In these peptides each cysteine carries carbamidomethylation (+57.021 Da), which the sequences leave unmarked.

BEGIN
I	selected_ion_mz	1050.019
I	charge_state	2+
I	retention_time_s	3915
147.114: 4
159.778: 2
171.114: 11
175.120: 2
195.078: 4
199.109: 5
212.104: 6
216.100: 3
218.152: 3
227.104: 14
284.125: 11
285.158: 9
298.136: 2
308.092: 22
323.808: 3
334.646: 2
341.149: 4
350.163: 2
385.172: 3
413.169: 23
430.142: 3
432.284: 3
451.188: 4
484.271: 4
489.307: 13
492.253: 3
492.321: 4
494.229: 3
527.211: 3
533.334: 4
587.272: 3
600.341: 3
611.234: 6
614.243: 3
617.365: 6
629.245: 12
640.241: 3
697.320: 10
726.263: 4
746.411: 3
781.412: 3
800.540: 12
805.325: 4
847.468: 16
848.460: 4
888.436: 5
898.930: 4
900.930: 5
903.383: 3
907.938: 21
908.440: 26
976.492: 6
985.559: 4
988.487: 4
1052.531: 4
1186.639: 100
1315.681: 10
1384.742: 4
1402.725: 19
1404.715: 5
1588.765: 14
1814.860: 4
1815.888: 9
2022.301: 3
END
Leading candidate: AVNPEGESEPLETEQGTLAK
Estimated confidence: 0.99
Formula: C88H143N23O36
Monoisotopic mass: 2098.0066 Da
Explained intensity: 63%
Cleavages seen: 12 of 19
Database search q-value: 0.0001
Source protein: Putative receptor mediating netrin-dependent axon guidance (A0A4D5S1A1)
Residues: 1061-1080
Marked peaks: 147.11 = y1 | 171.11 = b2 | 199.11 = int PE-CO | 212.10 = int NP | 218.15 = y2 | 227.10 = int PE | 284.13 = int PEG | 285.16 = b3 | 341.15 = int NPE | 413.17 = int PEGE | 432.28 = y4 | 489.31 = y5 | 494.23 = b5-NH3 | 600.34 = y6-NH3 | 617.37 = y6 | 629.25 = int PEGESE | 697.32 = b7 | 746.41 = y7 | 898.93 = y17-H2O(2+) | 907.94 = y17(2+) | 908.44 = y17(2+) isotope | 976.49 = y9 | 1186.64 = y11 | 1315.68 = y12 | 1402.73 = y13

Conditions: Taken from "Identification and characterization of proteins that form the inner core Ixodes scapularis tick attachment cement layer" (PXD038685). The study covers Ixodes scapularis and Oryctolagus cuniculus. Sample conditions: extract: urea protein extract, trypsin digest. The peptides result from digestion with trypsin. Acquisition instrument: Q Exactive HF.